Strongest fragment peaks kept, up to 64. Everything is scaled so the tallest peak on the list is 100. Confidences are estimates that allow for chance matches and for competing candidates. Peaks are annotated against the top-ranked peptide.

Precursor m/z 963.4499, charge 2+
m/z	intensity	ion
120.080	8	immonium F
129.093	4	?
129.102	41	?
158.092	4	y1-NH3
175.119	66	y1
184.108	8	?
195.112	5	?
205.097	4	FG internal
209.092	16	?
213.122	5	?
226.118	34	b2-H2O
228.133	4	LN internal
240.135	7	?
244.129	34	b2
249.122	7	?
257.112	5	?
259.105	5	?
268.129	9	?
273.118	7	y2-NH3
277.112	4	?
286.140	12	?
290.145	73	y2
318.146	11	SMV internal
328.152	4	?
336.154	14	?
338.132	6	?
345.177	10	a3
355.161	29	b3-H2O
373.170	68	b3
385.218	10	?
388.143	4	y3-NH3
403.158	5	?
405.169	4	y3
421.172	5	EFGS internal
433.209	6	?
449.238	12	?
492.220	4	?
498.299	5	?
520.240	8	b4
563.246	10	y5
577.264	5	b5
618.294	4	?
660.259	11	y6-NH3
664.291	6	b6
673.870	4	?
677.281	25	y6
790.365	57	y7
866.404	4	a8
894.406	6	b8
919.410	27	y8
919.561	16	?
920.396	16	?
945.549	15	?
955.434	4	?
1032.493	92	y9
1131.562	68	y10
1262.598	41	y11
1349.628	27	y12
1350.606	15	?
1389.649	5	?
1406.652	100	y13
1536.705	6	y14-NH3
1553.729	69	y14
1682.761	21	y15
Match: DKEFGSMVLELNASDDR, 99%
Mass error: +0.8 ppm
Explained intensity: 78%

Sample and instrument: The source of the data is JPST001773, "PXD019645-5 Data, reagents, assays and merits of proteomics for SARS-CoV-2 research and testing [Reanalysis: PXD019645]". Cell lysate digested and fractionated offline (about 48 fractions); fractions analysed by LC-MS/MS on an Orbitrap Fusion Lumos, processed with MaxQuant. Proteolysis: trypsin. Acquisition was done on Orbitrap Fusion Lumos.